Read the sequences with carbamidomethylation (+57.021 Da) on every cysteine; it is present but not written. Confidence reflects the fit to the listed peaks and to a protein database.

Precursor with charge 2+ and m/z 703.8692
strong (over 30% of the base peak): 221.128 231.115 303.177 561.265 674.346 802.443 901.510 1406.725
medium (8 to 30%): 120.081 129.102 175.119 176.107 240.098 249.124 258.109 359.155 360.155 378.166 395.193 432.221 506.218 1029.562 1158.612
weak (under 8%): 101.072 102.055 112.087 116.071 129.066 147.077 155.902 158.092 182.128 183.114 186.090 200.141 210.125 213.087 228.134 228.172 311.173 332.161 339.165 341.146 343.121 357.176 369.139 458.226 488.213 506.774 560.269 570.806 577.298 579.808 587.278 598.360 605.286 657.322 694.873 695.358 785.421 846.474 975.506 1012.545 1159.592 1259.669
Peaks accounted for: immonium Q = 101.072; immonium E = 102.055; immonium R-17 = 112.087; immonium F = 120.081; y1-17 = 158.092; y1 = 175.119; internal QV-28 = 200.141; a2 = 221.128; internal QV = 228.134; internal VK = 228.172; b2-18 = 231.115; internal EQ-18 = 240.098; b2 = 249.124; internal EQ = 258.109; y2 = 303.177; internal EQV-18 = 339.165; internal TEQ-18 = 341.146; internal EQV = 357.176; internal TEQ = 359.155; b3-18 = 360.155; b3 = 378.166; y3 = 432.221; internal TEQV = 458.226; b4-18 = 488.213; b4 = 506.218; y8-17^2 = 506.774; y4 = 561.265; y9-18^2 = 570.806; a5 = 577.298; y9^2 = 579.808; b5-18 = 587.278; b5 = 605.286; y5-17 = 657.322; y5 = 674.346; precursor-17^2 = 695.358; y6-17 = 785.421; y6 = 802.443; b7 = 846.474; y7 = 901.510; b8 = 975.506; y8-17 = 1012.545; y8 = 1029.562; y9 = 1158.612; y10 = 1259.669; precursor = 1406.725
Interpretation: FTEQVKIEEQR [99%]
Modifications: none
Molecular formula: C61H99N17O21
Share of listed intensity explained: 87%
Bonds covered: 10 of 10
Taxon: Verticillium dahliae
Precursor neutral mass: 1405.724 Da

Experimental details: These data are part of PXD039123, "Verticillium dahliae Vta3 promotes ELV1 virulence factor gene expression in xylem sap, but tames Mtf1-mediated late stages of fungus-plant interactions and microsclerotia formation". The sample material stems from Verticillium dahliae JR2. The sample: strain: JR2; material: mycelium; medium: potato dextrose medium; time: 5 days growth; extract: GFP-Trap pull-down eluate. Proteins were subjected to digestion with trypsin. The peptides were measured on Q Exactive HF. Fragment peaks have been charge-reduced to 1+ wherever their charge could be determined.